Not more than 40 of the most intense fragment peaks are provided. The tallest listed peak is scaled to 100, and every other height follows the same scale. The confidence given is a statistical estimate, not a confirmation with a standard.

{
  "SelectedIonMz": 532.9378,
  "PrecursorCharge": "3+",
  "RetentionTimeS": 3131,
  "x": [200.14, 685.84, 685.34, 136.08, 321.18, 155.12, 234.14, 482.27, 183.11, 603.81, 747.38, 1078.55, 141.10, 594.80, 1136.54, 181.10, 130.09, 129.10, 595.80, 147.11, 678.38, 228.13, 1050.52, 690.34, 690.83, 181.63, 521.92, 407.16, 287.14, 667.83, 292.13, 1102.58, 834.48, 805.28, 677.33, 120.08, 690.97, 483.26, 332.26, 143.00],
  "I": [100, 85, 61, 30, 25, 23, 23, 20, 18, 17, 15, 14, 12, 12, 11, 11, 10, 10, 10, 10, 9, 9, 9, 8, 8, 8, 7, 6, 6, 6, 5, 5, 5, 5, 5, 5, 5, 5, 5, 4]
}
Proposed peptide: NIYQDERPFISSK
Posterior probability: 0.99
PTMs: none
Intensity explained: 71%
Cleavages seen: 9 of 12
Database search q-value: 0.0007
Peptide ends: one end was not made by the enzyme
Fragment annotation: 120.08 is Imm-F; 129.10 is y1-H2O; 130.09 is y1-NH3; 136.08 is Imm-Y; 147.11 is y1; 200.14 is a2; 228.13 is b2; 234.14 is y2; 292.13 is YQ internal; 321.18 is y3; 407.16 is YQD internal; 482.27 is y8++; 594.80 is y10-H2O++; 603.81 is y10++; 678.38 is y6; 685.34 is y11++; 685.84 is y11++ isotope; 834.48 is y7; 1078.55 is y9

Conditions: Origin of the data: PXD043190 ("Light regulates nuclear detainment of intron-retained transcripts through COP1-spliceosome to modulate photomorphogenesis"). The sample was obtained from Arabidopsis thaliana. Recorded for this sample: genotype: DCS2 overexpression (YFP tag); treatment: immunoprecipitation bait DCS2 (YFP tag). The protease here was trypsin. Peptides were fragmented with HCD and the spectra were recorded on Orbitrap Fusion.